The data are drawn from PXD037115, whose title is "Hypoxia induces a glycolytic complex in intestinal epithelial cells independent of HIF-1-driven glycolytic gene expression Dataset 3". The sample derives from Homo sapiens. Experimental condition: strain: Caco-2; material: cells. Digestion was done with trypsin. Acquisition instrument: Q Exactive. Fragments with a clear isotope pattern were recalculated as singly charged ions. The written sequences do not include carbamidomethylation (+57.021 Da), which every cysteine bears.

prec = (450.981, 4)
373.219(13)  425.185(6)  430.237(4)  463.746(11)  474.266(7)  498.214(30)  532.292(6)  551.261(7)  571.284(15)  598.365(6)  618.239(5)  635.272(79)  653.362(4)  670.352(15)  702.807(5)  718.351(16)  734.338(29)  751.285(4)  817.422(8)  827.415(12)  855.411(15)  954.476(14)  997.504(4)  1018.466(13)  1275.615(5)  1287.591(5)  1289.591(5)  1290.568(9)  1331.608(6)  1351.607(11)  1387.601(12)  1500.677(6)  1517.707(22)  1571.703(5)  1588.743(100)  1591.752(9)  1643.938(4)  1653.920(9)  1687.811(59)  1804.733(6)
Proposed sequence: IVALDRDFHVHCYR
Match probability: 99%
Competing matches: none found
Calculated mass: 1799.8890 Da
Intensity explained: 61%
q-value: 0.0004
Protein: Lipoma-preferred partner (LPP, Q93052)
Organism: Homo sapiens
Neutral mass: 1799.895 Da
Residues whose order the peaks leave open: L4-D5, R6-D7, F8-H9, C12-R14
Fragment ions: 498.214 y3, 635.272 y4, 734.338 y5, 1018.466 y7, 1289.591 y9, 1517.707 y11, 1588.743 y12, 1687.811 y13, 618.239 y4-NH3, 1387.601 y10-NH3, 1500.677 y11-NH3, 1571.703 y12-NH3